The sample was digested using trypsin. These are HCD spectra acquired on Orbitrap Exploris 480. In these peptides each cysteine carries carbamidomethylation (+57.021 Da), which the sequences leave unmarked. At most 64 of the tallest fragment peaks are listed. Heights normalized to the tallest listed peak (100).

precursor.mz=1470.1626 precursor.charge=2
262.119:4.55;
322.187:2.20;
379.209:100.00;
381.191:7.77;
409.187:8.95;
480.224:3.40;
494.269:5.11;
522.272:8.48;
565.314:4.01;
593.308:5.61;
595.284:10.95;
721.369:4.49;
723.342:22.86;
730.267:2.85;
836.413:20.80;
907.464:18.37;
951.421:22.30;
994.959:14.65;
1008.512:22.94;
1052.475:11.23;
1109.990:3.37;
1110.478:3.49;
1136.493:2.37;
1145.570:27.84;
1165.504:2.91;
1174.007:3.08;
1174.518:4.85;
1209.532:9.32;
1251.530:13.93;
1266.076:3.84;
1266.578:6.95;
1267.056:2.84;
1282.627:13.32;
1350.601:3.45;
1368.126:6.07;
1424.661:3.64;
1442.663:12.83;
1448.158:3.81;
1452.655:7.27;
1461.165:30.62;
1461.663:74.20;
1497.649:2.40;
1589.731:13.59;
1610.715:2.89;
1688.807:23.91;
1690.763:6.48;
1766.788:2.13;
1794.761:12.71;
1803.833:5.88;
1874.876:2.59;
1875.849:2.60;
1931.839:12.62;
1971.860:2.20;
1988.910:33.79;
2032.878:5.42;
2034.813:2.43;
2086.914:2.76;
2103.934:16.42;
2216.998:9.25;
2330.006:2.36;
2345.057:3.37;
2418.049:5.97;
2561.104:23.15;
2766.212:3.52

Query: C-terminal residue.
R = arginine.

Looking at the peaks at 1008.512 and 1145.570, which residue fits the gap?
The step is 137.058; histidine (H) has residue mass 137.059 and matches it.

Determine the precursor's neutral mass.
2938.311 Da, which is the difference m/z − 1.00728 multiplied by 2.

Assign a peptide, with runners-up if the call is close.
GFGFIAQDDGGADVFCHHTAIQTDGFR (confidence 0.99)

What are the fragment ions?
322.187: y2
379.209: y3
595.284: y5
723.342: y6
907.464: y8
1008.512: y9
1145.570: y10
1282.627: y11
1442.663: y12
1589.731: y13
1688.807: y14
1803.833: y15
1874.876: y16
1988.910: y18
994.959: y18++
1052.475: y19++
1109.990: y20++
1174.007: y21++
2418.049: y22
1209.532: y22++
1266.076: y23++
1368.126: y25++
262.119: b3
409.187: b4
522.272: b5
593.308: b6
721.369: b7
951.421: b9
1136.493: b12
1251.530: b13
1350.601: b14
1497.649: b15
1794.761: b17
1931.839: b18
2032.878: b19
2216.998: b21
2345.057: b22
2561.104: b24
1424.661: y12-H2O
1971.860: y18-NH3
2086.914: y19-NH3
2330.006: y21-NH3
1165.504: y21-NH3++
381.191: a4
565.314: a6
1461.165: parent-H2O++
1461.663: parent-NH3++
1174.518: y21++ iso1
1266.578: y23++ iso1

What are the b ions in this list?
b3, b4, b5, b6, b7, b9, b12, b13, b14, b15, b17, b18, b19, b21, b22 and b24.

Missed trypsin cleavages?
The peptide contains none.